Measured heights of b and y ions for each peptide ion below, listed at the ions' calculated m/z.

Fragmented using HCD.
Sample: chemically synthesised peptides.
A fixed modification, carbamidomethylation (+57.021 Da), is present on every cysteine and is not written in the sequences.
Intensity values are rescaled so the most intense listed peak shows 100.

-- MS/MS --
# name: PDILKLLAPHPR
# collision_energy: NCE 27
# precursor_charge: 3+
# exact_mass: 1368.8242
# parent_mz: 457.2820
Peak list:
- peak 175.119 I=10 (y1)
- peak 213.087 I=37 (b2)
- peak 253.645 I=56 (y4^2)
- peak 272.172 I=22 (y2)
- peak 289.164 I=13 (y5^2)
- peak 326.171 I=33 (b3)
- peak 340.721 I=11 (b6^2)
- peak 397.263 I=10 (b7^2)
- peak 402.248 I=8 (y7^2)
- peak 409.231 I=15 (y3)
- peak 432.781 I=12 (b8^2)
- peak 439.255 I=21 (b4)
- peak 466.295 I=21 (y8^2)
- peak 506.283 I=100 (y4)
- peak 522.837 I=16 (y9^2)
- peak 549.837 I=6 (b10^2)
- peak 577.320 I=42 (y5)
- peak 579.380 I=25 (y10^2)
- peak 636.893 I=55 (y11^2)
- peak 680.434 I=9 (b6)
- peak 690.405 I=23 (y6)
- peak 803.489 I=10 (y7)
- peak 864.555 I=12 (b8)

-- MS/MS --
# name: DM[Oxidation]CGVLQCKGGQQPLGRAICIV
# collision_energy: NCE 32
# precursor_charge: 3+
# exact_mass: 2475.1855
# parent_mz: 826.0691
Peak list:
- peak 118.086 I=12 (y1)
- peak 231.170 I=14 (y2)
- peak 263.070 I=59 (b2)
- peak 391.201 I=10 (y3)
- peak 423.100 I=20 (b3)
- peak 480.122 I=31 (b4)
- peak 499.794 I=4 (y9^2)
- peak 579.190 I=27 (b5)
- peak 675.784 I=2 (b12^2)
- peak 692.274 I=8 (b6)
- peak 731.423 I=4 (y6)
- peak 739.813 I=3 (b13^2)
- peak 748.922 I=9 (y14^2)
- peak 788.445 I=24 (y7)
- peak 828.937 I=13 (y15^2)
- peak 892.967 I=9 (y16^2)
- peak 901.529 I=8 (y8)
- peak 949.509 I=26 (y17^2)
- peak 998.582 I=100 (y9)
- peak 999.043 I=4 (y18^2)
- peak 1027.553 I=12 (y19^2)
- peak 1043.503 I=3 (b19^2)
- peak 1107.569 I=13 (y20^2)
- peak 1123.518 I=4 (b20^2)
- peak 1126.640 I=12 (y10)
- peak 1311.720 I=3 (y12)
- peak 1368.742 I=11 (y13)

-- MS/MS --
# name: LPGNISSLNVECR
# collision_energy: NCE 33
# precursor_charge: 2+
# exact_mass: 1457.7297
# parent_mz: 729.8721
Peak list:
- peak 175.119 I=7 (y1)
- peak 211.144 I=10 (b2)
- peak 268.166 I=6 (b3)
- peak 335.150 I=22 (y2)
- peak 382.208 I=42 (b4)
- peak 464.192 I=12 (y3)
- peak 495.293 I=8 (b5)
- peak 563.261 I=8 (y4)
- peak 582.325 I=1 (b6)
- peak 624.804 I=1 (y11^2)
- peak 669.357 I=2 (b7)
- peak 673.330 I=49 (y12^2)
- peak 677.304 I=20 (y5)
- peak 782.441 I=1 (b8)
- peak 790.388 I=14 (y6)
- peak 877.420 I=31 (y7)
- peak 896.484 I=1 (b9)
- peak 964.452 I=100 (y8)
- peak 995.552 I=1 (b10)
- peak 1077.536 I=18 (y9)
- peak 1124.595 I=1 (b11)
- peak 1191.579 I=9 (y10)
- peak 1248.600 I=33 (y11)
- peak 1345.653 I=6 (y12)

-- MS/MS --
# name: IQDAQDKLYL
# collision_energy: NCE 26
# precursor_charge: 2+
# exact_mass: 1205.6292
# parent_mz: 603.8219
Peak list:
- peak 132.102 I=23 (y1)
- peak 242.150 I=80 (b2)
- peak 295.165 I=60 (y2)
- peak 357.177 I=24 (b3)
- peak 400.201 I=5 (b7^2)
- peak 408.249 I=2 (y3)
- peak 425.737 I=1 (y7^2)
- peak 428.214 I=10 (b4)
- peak 456.743 I=14 (b8^2)
- peak 536.344 I=8 (y4)
- peak 538.275 I=43 (b9^2)
- peak 547.280 I=22 (y9^2)
- peak 651.371 I=16 (y5)
- peak 779.430 I=13 (y6)
- peak 799.394 I=21 (b7)
- peak 850.467 I=20 (y7)
- peak 912.479 I=70 (b8)
- peak 965.494 I=100 (y8)
- peak 1075.542 I=22 (b9)
- peak 1093.552 I=11 (y9)

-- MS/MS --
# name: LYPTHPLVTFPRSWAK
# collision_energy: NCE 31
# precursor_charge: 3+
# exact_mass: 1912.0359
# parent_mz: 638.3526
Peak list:
- peak 147.113 I=21 (y1)
- peak 159.090 I=4 (Imm-W)
- peak 277.155 I=19 (b2)
- peak 546.303 I=87 (y9^2)
- peak 602.846 I=4 (y10^2)
- peak 651.372 I=100 (y11^2)
- peak 711.898 I=4 (b12^2)
- peak 719.901 I=29 (y12^2)
- peak 744.415 I=21 (y6)
- peak 770.425 I=13 (y13^2)
- peak 818.952 I=100 (y14^2)
- peak 891.484 I=6 (y7)
- peak 900.483 I=6 (y15^2)
- peak 992.531 I=31 (y8)
- peak 1091.600 I=19 (y9)
- peak 1204.684 I=6 (y10)
- peak 1301.736 I=72 (y11)

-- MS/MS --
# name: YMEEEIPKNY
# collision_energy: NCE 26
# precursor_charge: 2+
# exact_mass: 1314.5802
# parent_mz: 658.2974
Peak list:
- peak 182.081 I=5 (y1)
- peak 295.111 I=25 (b2)
- peak 296.124 I=8 (y2)
- peak 424.154 I=12 (b3)
- peak 424.219 I=5 (y3)
- peak 510.739 I=1 (b8^2)
- peak 511.245 I=2 (y8^2)
- peak 521.272 I=100 (y4)
- peak 553.196 I=7 (b4)
- peak 567.760 I=3 (b9^2)
- peak 576.766 I=3 (y9^2)
- peak 634.356 I=14 (y5)
- peak 682.239 I=15 (b5)
- peak 763.398 I=10 (y6)
- peak 795.323 I=13 (b6)
- peak 892.441 I=16 (y7)
- peak 1020.471 I=1 (b8)
- peak 1021.484 I=43 (y8)
- peak 1134.514 I=3 (b9)
- peak 1152.524 I=8 (y9)

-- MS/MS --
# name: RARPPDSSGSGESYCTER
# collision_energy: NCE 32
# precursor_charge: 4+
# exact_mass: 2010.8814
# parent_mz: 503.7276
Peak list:
- peak 175.119 I=12 (y1)
- peak 283.124 I=8 (y4^2)
- peak 304.162 I=8 (y2)
- peak 347.193 I=22 (b6^2)
- peak 364.655 I=9 (y5^2)
- peak 384.247 I=2 (b3)
- peak 405.209 I=42 (y3)
- peak 408.171 I=2 (y6^2)
- peak 428.869 I=2 (b13^3)
- peak 434.225 I=2 (b8^2)
- peak 462.736 I=12 (b9^2)
- peak 506.252 I=27 (b10^2)
- peak 534.763 I=65 (b11^2)
- peak 565.240 I=100 (y4)
- peak 599.284 I=99 (b12^2)
- peak 642.800 I=65 (b13^2)
- peak 724.332 I=9 (b14^2)
- peak 728.303 I=29 (y5)
- peak 815.335 I=25 (y6)

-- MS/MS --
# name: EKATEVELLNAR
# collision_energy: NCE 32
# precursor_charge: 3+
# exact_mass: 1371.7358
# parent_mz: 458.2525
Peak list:
- peak 175.119 I=18 (y1)
- peak 237.145 I=4 (y4^2)
- peak 246.156 I=11 (y2)
- peak 258.145 I=6 (b2)
- peak 280.140 I=1 (b5^2)
- peak 293.687 I=3 (y5^2)
- peak 329.182 I=6 (b3)
- peak 360.199 I=69 (y3)
- peak 430.230 I=3 (b4)
- peak 473.283 I=100 (y4)
- peak 559.272 I=16 (b5)
- peak 586.367 I=72 (y5)
- peak 658.341 I=9 (b6)
- peak 715.410 I=36 (y6)
- peak 787.383 I=13 (b7)
- peak 814.478 I=3 (y7)
- peak 900.467 I=4 (b8)